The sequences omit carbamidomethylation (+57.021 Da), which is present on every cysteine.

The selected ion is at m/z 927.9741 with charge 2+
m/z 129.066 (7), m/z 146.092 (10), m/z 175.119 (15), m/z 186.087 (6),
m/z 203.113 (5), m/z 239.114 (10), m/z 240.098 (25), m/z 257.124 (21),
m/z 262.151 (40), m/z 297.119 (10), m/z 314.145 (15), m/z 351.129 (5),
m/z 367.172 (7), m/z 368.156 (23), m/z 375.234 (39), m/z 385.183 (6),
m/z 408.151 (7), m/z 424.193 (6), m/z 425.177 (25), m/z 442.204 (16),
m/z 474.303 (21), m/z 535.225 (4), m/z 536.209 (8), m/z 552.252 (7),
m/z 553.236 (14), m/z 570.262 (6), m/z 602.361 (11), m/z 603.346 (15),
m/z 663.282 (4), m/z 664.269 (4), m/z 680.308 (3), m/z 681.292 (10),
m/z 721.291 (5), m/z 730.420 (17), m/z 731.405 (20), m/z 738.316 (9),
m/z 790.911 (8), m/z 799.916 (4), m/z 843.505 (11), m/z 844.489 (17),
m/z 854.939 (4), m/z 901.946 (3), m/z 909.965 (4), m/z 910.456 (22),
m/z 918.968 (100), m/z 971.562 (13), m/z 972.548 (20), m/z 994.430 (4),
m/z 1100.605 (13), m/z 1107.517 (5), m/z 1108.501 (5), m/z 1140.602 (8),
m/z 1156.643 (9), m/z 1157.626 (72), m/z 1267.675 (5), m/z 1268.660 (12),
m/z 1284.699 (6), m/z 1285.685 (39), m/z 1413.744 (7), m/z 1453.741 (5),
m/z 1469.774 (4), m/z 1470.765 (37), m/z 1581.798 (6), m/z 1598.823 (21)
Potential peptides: {"QQQGQQGQ(deam)QLQQVISR": "40%", "QQQGQQGQQ(deam)LQQVISR": "30%", "QQQGQQGQQLQQ(deam)VISR": "15%", "QQQGQQGQQLQ(deam)QVISR": "10%"}
The site of the modification is ambiguous.
Peak identities, assuming the first: 918.97: parent-H2O++; 1157.63: y10; 262.15: y2; 375.23: y3; 1285.69: y11; 1470.77: y13; 425.18: b4-NH3; 240.10: b2-NH3; 368.16: b3-NH3; 474.30: y4; 1598.82: y14; 257.12: b2; 730.42: y6; 442.20: b4; 314.15: QQG internal; 175.12: y1; 553.24: b5-NH3; 1100.61: y9; 971.56: y8; 1268.66: y11-NH3; 843.51: y7; 602.36: y5; 239.11: b2-H2O; 681.29: b6-NH3; 738.32: b7-NH3; 790.91: y14-H2O++; 1140.60: y10-NH3; 552.25: b5-H2O; 367.17: b3-H2O; 1413.74: y12; 1581.80: y14-NH3; 385.18: b3; 424.19: b4-H2O; 186.09: QG internal; 570.26: b5; 1108.50: b10-NH3; 1267.68: y11-H2O; 1107.52: b10-H2O; 1453.74: y13-NH3; 994.43: b9-H2O; 799.92: y14++; 854.94: y15-H2O++; 680.31: b6-H2O

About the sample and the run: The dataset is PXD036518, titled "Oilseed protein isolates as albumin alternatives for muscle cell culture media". Recorded for this sample: organism: Brassica napus; material: rapeseed protein isolate; extract: alkaline extraction, acid precipitation, soluble at pH 7.2, ultrafiltration 3 kDa. Digestion: trypsin. The instrument was Orbitrap Exploris 480, and the fragmentation method was HCD.